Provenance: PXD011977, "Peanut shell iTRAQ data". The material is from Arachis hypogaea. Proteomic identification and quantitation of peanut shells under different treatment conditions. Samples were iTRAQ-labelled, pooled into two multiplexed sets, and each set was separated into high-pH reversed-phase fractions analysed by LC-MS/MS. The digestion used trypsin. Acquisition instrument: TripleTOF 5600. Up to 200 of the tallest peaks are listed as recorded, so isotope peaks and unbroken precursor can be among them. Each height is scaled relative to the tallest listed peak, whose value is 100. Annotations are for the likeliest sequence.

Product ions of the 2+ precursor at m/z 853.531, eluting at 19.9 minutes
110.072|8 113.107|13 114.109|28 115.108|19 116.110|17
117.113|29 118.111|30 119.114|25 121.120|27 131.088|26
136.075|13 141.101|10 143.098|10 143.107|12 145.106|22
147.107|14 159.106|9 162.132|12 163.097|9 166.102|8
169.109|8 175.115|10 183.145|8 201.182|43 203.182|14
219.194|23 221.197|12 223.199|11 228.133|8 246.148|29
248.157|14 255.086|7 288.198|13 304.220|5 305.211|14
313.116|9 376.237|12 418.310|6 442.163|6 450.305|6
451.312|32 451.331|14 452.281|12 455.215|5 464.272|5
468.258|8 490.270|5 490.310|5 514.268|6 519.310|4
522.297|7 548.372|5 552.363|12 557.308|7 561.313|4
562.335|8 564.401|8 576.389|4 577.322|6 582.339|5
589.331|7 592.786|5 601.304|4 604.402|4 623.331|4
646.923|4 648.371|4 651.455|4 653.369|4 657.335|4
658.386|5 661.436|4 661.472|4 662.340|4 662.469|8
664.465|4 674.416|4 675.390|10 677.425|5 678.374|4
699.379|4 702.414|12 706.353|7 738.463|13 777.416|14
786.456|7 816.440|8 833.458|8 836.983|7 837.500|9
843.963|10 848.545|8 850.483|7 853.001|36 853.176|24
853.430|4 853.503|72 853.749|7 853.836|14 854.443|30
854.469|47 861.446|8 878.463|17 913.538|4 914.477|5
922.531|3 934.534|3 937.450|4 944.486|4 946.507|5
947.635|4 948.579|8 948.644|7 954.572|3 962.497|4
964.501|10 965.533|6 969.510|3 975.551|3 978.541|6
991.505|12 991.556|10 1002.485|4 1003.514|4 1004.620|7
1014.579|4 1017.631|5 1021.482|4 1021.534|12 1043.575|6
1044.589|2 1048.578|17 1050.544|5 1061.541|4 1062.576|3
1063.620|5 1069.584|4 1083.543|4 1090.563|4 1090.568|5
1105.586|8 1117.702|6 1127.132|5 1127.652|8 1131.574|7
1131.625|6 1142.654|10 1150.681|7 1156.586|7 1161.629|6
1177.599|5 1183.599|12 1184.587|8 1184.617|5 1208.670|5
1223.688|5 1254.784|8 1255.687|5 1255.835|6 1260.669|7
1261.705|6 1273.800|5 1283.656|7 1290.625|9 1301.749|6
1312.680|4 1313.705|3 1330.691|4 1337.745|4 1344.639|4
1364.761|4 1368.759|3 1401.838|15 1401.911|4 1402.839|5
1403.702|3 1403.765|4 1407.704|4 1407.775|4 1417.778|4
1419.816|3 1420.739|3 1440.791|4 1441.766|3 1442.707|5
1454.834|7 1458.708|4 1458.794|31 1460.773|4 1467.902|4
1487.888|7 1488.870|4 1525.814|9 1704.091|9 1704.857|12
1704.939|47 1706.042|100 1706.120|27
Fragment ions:
  451.312 y1
  564.401 y2
  848.545 y5
  1004.620 y7
  1117.702 y8
  1254.784 y9
  452.281 b1
  589.331 b2
  702.414 b3
  1043.575 b7
  522.297 b7 2+
  1142.654 b8
  674.416 a3
  1706.042 precursor
  110.072 Imm-H
  305.211 tag ion
  113.107 tag reporter
  114.109 tag reporter
  115.108 tag reporter
  116.110 tag reporter
  117.113 tag reporter
  118.111 tag reporter
  119.114 tag reporter
  121.120 tag reporter
Best match: [iTRAQ8plex]-FHLGVGQVIK[iTRAQ8plex]
Estimated confidence: 90%
Modifications: an iTRAQ 8-plex tag on the N-terminus and an iTRAQ 8-plex tag on K10
Chemical formula: C66[13C]14H132N20[15N]2O18
Explained intensity: 22%
Backbone bonds with an ion: 7 of 9
Measured neutral mass: 1705.047 Da
Order not shown by the fragments: G4-V5, G6-Q7